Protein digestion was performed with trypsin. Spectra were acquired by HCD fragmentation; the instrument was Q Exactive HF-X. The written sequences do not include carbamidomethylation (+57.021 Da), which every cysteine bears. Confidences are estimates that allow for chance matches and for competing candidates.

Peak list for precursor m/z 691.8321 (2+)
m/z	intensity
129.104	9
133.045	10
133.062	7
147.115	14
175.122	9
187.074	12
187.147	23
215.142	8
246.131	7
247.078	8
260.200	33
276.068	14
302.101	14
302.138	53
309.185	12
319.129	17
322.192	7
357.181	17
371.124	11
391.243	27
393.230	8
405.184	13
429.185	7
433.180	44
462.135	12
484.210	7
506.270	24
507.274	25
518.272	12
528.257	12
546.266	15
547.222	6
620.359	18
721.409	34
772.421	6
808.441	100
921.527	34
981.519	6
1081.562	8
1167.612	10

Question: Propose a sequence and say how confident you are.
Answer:
1. ADDCLSTINAFR: 99%

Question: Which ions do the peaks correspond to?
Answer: 175.122 y(1) | 322.192 y(2) | 393.230 y(3) | 507.274 y(4) | 620.359 y(5) | 721.409 y(6) | 808.441 y(7) | 921.527 y(8) | 1081.562 y(9) | 187.074 b(2) | 302.101 b(3) | 462.135 b(4) | 133.045 Imm-C(cam)

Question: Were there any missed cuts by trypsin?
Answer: Missed sites: 0.

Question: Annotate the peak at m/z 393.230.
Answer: The ion at m/z 393.230 is y(3), corresponding to the last 3 residues (AFR), charge 1+.